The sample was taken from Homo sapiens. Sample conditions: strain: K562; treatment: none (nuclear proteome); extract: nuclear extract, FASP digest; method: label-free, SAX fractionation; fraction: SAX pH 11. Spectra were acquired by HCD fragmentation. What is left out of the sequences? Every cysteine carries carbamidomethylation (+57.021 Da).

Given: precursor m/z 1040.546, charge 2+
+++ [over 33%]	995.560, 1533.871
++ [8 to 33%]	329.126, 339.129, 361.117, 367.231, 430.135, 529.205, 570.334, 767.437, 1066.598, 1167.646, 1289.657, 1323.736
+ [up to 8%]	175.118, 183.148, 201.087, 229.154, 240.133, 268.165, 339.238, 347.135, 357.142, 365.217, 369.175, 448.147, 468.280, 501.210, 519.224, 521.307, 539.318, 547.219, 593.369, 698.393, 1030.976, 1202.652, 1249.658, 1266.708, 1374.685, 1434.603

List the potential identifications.
1. AECSVPIGVTAPSLQPVQAR, 0.99

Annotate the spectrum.
175.118 is y1 +R, 570.334 is y5, 698.393 is y6 +Q, 995.560 is y9 +PSL, 1066.598 is y10 +A, 1167.646 is y11 +T, 1266.708 is y12 +V, 1323.736 is y13 +G, 1533.871 is y15 +PI, 767.437 is y15^2, 201.087 is b2 +AE, 361.117 is b3 +C, 448.147 is b4 +S, 547.219 is b5 +V, 430.135 is b4-18, 529.205 is b5-18, 519.224 is a5, 268.165 is PIG internal, 329.126 is CSV-18 internal, 347.135 is CSV internal, 367.231 is VPIG internal, 468.280 is PIGVT internal, 539.318 is PIGVTA internal

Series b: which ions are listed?
b2, b3, b4 and b5.